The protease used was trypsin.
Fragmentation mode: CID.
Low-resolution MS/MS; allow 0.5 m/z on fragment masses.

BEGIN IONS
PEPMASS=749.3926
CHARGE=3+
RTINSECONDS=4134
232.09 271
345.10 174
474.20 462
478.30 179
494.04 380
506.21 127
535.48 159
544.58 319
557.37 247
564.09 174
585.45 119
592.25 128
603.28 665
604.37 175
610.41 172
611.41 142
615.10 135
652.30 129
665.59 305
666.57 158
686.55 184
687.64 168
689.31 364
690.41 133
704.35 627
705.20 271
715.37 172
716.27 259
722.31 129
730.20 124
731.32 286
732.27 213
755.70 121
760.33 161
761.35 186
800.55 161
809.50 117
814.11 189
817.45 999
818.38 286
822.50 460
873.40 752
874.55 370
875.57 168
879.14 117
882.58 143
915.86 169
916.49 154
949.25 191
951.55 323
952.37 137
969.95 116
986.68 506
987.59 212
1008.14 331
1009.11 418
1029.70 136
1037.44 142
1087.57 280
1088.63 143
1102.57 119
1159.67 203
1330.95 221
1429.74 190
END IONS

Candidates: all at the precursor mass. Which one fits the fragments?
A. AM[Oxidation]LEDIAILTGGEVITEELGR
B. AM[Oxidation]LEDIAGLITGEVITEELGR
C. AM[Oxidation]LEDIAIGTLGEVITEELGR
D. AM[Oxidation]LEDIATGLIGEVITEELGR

Choose A, AM[Oxidation]LEDIAILTGGEVITEELGR.

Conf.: 0.99
Matched peaks: y2 = 232.09; y4 = 474.20; y5 = 603.28; y6 = 704.35; y7 = 817.45; y8 = 916.49; y10 = 1102.57; y11 = 1159.67; b6 = 689.31; b7 = 760.33; b8 = 873.40; b9 = 986.68; b10 = 1087.57; b10^2 = 544.58; b13^2 = 665.59; b14 = 1429.74; b14^2 = 715.37; b16^2 = 822.50; b18^2 = 951.55; b19^2 = 1008.14; b10-H2O^2 = 535.48; b12-H2O^2 = 592.25; y3 or b6^2 = 345.10; y5 13C = 604.37; b6 13C = 690.41; y6 13C = 705.20; y7 13C = 818.38; b8 13C = 874.55; b9 13C = 987.59; b10 13C = 1088.63